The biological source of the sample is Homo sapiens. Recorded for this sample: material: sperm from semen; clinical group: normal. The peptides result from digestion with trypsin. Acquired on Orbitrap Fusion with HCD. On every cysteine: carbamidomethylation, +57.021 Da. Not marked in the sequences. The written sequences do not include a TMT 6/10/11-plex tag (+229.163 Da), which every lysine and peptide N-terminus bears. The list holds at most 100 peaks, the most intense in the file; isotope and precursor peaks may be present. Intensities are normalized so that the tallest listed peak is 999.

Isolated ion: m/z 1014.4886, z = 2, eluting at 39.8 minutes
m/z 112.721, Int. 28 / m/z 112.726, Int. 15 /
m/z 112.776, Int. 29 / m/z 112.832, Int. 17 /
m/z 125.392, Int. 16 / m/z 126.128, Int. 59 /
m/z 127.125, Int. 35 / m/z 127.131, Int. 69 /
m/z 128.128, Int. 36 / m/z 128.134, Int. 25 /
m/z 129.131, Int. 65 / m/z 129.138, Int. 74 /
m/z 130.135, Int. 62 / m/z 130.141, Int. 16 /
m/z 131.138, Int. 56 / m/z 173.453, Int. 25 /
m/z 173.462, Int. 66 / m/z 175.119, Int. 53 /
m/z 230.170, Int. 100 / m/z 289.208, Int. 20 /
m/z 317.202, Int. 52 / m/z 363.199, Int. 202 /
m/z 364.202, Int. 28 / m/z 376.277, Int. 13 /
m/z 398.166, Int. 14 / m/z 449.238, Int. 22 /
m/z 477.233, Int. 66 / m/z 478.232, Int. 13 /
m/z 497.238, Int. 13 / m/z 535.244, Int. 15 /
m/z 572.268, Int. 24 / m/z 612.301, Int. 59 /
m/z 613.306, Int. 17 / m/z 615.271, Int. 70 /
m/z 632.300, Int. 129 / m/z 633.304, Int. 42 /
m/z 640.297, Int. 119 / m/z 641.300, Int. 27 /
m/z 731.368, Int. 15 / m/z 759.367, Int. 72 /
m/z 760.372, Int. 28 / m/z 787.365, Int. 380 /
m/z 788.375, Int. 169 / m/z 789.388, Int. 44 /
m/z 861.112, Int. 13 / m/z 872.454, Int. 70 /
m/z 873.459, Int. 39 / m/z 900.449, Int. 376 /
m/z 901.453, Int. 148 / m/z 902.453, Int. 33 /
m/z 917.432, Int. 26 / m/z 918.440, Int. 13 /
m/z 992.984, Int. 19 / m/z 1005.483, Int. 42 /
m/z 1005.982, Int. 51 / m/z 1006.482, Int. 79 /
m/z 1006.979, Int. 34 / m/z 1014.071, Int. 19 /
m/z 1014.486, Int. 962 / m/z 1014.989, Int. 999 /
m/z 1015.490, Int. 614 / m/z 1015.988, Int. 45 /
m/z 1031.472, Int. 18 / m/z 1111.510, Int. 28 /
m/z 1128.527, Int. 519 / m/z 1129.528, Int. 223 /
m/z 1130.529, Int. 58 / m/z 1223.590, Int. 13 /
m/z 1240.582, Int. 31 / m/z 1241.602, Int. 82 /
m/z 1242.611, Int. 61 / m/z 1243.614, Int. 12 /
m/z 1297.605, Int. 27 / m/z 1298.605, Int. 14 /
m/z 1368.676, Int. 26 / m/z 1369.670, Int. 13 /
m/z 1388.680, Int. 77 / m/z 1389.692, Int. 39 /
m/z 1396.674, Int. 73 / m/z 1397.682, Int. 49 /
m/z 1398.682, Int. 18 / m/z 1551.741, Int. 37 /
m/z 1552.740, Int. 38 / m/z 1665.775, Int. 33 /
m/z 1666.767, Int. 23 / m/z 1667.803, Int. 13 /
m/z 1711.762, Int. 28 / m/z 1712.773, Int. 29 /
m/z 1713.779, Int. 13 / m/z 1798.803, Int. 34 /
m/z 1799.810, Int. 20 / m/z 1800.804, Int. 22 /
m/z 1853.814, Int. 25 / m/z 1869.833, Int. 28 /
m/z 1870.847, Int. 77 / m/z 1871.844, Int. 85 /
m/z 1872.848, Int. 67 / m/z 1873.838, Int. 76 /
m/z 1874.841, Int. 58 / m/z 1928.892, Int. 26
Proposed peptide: SCYFIPNEGVPGDSTR - 0.99
Elemental formula: C85[13C]4H135N22[15N]O29S
Precursor mass error: +0.3 ppm
Intensity explained: 90%
Bonds covered: 13 of 15
Protein match: Beta-microseminoprotein (MSMB, P08118)
Protein's organism: Homo sapiens
Peptide ends: one end was not made by the enzyme
Stretches of unproven order: G12-D13, S14-T15
Assignments: 1014.989 precursor++ isotope, 1014.486 precursor++, 1015.490 precursor++ 2nd isotope, 1128.527 y11, 787.365 b4, 900.449 b5, 1129.528 y11 isotope, 363.199 y3, 788.375 b4 isotope, 901.453 b5 isotope, 632.300 y6, 640.297 b3, 230.170 whole tag, 1241.602 y12, 1006.482 precursor-H2O++ 2nd isotope, 1388.680 y13, 129.138 reporter, 1396.674 b10, 759.367 a4, 615.271 y6-NH3, 872.454 a5, 127.131 reporter, 477.233 b2, 129.131 reporter, 130.135 reporter, 1242.611 y12 isotope, 126.128 reporter, 612.301 a3, 1130.529 y11 2nd isotope, 131.138 reporter, 175.119 y1, 317.202 b1, 1005.982 precursor-H2O++ isotope, 1397.682 b10 isotope, 1015.988 precursor++ 3rd isotope, 1005.483 precursor-H2O++, 633.304 y6 isotope, 1389.692 y13 isotope, 873.459 a5 isotope, 1552.740 y14 isotope, 1551.741 y14, 128.128 reporter, 127.125 reporter, 1006.979 precursor-H2O++ 3rd isotope, 1665.775 b13, 902.453 b5 2nd isotope, 1240.582 b8, 1712.773 y15 isotope, 1711.762 y15, 760.372 a4 isotope, 1111.510 y11-NH3, 364.202 y3 isotope, 1297.605 b9, 641.300 b3 isotope, 1368.676 a10, 917.432 y9, 128.134 reporter, 1666.767 b13 isotope, 449.238 a2, 289.208 a1, 1398.682 b10 2nd isotope, 1031.472 y10, 613.306 a3 isotope, 130.141 reporter, 535.244 y5, 731.368 y7, 398.166 int. PNEG, 1298.605 b9 isotope, 1223.590 y12-H2O, 1713.779 y15 2nd isotope, 497.238 int. PNEGV, 478.232 b2 isotope, 1369.670 a10 isotope, 918.440 y9 isotope, 1243.614 y12 2nd isotope